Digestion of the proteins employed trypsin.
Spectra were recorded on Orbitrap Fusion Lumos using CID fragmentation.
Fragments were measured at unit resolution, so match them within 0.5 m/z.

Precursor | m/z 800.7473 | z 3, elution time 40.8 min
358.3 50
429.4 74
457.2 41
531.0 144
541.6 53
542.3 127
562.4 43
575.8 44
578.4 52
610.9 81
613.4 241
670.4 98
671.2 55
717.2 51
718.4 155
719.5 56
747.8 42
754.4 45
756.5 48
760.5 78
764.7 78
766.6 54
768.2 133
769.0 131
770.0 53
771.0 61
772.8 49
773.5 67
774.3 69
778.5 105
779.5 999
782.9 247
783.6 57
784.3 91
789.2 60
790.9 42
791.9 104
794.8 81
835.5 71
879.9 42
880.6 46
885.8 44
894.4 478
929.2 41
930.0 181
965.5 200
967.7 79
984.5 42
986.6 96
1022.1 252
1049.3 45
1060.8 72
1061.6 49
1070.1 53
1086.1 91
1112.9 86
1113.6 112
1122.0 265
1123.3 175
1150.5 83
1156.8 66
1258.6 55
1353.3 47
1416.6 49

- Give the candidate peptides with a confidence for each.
  (+229.16)-QALAPGLSPSQRPGGSSSAC(+57.02)SR
Assignment confidence: 0.99

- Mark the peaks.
  358.3 b1; 429.4 b2; 542.3 b3; 613.4 b4; 718.4 b12 2+; 754.4 y7; 794.8 parent-H2O 3+; 880.6 b7; 894.4 y18 2+; 930.0 y19 2+; 965.5 y10; 967.7 b8; 986.6 y20 2+; 1022.1 y21 2+; 1070.1 b20 2+; 1113.6 b21 2+